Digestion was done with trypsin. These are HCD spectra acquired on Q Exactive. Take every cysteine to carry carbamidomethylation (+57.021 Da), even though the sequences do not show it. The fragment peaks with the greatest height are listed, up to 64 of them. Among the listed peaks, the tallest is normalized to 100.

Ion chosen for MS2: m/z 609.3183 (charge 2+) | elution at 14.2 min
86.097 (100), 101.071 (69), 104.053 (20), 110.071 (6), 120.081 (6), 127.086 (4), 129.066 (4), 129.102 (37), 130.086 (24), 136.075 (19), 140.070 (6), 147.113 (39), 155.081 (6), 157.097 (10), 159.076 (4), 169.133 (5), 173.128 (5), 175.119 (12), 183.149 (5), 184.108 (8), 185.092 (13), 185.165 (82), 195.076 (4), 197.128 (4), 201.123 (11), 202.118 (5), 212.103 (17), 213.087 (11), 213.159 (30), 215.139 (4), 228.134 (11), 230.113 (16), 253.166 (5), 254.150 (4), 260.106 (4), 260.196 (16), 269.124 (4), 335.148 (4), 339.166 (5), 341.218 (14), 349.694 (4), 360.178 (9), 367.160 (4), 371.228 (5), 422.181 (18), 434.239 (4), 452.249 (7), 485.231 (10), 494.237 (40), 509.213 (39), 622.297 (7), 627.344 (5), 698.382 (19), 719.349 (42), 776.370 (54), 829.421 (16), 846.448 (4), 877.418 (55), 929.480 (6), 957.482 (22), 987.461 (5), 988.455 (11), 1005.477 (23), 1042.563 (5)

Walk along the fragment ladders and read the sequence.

Precursor m/z = 609.3183, charge = 2+, neutral mass = 1216.622 Da.

y ladder (C-terminus first), start = water + proton (19.018):
y1 175.119: +156.101 = R
y2 335.148: +160.029 = C(+57.02)
y3 422.181: +87.033 = S
y4 509.213: +87.032 = S
y5 622.297: +113.084 = L/I
y6 719.349: +97.052 = P
y7 776.370: +57.021 = G
y8 877.418: +101.048 = T
y9 1005.477: +128.059 = Q
What is left from the last y ion to MH+: 212.15 = possibly L/I + V (order not shown)

Start at 1.007 (a proton) and follow the b series from the N-terminus:
b2 213.159: +212.152 = possibly L/I + V (order not shown)
b3 341.218: +128.059 = Q

Sequence with mass gaps: [212.152]QTGPLSSCR. Read L as L or I.

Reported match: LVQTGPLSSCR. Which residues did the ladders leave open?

LV weighs 212.152, for the gap of 212.152.
The peptide's calculated mass is 1216.623 Da.

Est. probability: 0.99
Annotated peaks:
| m/z | ion |
|---|---|
| 86.097 | immonium L/I |
| 101.071 | immonium Q |
| 127.086 | internal-GP-CO |
| 155.081 | internal-GP |
| 159.076 | internal-TG |
| 173.128 | internal-LS-CO |
| 175.119 | y1 |
| 185.165 | a2 |
| 201.123 | internal-LS |
| 202.118 | internal-QT-CO |
| 212.103 | internal-QT-H2O |
| 213.159 | b2 |
| 228.134 | internal-VQ |
| 230.113 | internal-QT |
| 335.148 | y2 |
| 341.218 | b3 |
| 360.178 | y6^2 |
| 422.181 | y3 |
| 494.237 | y9-H2O^2 |
| 509.213 | y4 |
| 622.297 | y5 |
| 719.349 | y6 |
| 776.370 | y7 |
| 877.418 | y8 |
| 987.461 | y9-H2O |
| 988.455 | y9-NH3 |
| 1005.477 | y9 |